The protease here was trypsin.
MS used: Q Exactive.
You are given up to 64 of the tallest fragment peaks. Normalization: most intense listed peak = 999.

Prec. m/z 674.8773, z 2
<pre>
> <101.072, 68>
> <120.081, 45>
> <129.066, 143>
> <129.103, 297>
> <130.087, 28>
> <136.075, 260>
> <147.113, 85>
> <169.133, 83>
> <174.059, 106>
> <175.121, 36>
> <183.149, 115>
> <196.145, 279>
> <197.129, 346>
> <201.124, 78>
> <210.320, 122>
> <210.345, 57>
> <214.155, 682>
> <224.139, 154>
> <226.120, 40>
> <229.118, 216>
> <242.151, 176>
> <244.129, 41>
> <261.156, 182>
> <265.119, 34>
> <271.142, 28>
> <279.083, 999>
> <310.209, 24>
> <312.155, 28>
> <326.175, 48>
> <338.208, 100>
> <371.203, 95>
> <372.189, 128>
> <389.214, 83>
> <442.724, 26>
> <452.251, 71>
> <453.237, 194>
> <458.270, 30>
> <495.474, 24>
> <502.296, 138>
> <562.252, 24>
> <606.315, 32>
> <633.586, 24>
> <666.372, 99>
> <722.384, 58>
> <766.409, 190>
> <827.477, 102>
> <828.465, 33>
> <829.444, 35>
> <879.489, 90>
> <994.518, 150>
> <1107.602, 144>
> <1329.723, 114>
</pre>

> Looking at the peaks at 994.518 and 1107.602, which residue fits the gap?
Difference 113.084, in line with leucine or isoleucine (L/I) (residue mass 113.084).

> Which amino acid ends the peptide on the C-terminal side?
It is lysine (K).

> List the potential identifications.
1) QIIDLTYIQNK [confident, 99%]

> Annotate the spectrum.
| m/z | ion |
|---|---|
| 101.072 | a1 |
| 129.103 | y1-H2O |
| 130.087 | y1-NH3 |
| 136.075 | Imm-Y |
| 147.113 | y1 |
| 201.124 | internal ID-CO |
| 214.155 | a2 |
| 224.139 | b2-H2O |
| 229.118 | internal ID |
| 242.151 | b2 |
| 244.129 | y2-NH3 |
| 261.156 | y2 |
| 265.119 | internal TY |
| 338.208 | b3-NH3 |
| 371.203 | y3-H2O |
| 372.189 | y3-NH3 |
| 389.214 | y3 |
| 452.251 | b4-H2O |
| 453.237 | b4-NH3 |
| 502.296 | y4 |
| 766.409 | y6 |
| 829.444 | b7-H2O |
| 879.489 | y7 |
| 994.518 | y8 |
| 1107.602 | y9 |

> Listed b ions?
b2.